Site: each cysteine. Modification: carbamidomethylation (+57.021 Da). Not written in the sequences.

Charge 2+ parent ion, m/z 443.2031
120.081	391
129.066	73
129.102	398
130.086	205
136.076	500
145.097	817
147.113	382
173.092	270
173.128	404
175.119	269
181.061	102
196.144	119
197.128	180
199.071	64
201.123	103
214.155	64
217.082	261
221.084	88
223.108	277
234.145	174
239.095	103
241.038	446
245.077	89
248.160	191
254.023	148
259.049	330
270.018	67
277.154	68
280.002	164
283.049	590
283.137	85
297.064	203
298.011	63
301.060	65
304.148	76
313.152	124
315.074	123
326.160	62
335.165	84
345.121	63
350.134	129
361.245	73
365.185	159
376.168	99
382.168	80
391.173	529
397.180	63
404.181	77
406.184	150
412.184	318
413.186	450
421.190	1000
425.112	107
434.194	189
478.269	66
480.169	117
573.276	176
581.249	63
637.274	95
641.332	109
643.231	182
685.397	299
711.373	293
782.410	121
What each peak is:
147.113,y1 +K
234.145,y2 +S
365.185,y3 +M
478.269,y4 +I
641.332,y5 +Y
245.077,b2 +DE
129.102,y1-18
130.086,y1-17
217.082,a2
136.076,immonium Y
Top candidate: DEYIMSK, probability 0.98
Modified residues: none; Elemental formula: C38H60N8O14S; Theoretical neutral mass: 884.3950 Da; Mass error: -3.7 ppm; Backbone bonds with an ion: 5 of 6; Protein match: Serine/threonine-protein kinase Chk2 (CHEK2, O96017); Residues: 218-224; Protein's organism: Homo sapiens; Precursor neutral mass: 884.392 Da

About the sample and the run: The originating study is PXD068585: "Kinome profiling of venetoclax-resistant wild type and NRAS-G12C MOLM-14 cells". The sample was taken from Homo sapiens. Sample conditions: strain: MOLM-14; material: cells; genotype: NRAS G12C; extract: multiplexed kinase inhibitor bead enrichment. Proteolytic enzyme: trypsin. Peptides were fragmented with HCD and the spectra were recorded on Q Exactive HF.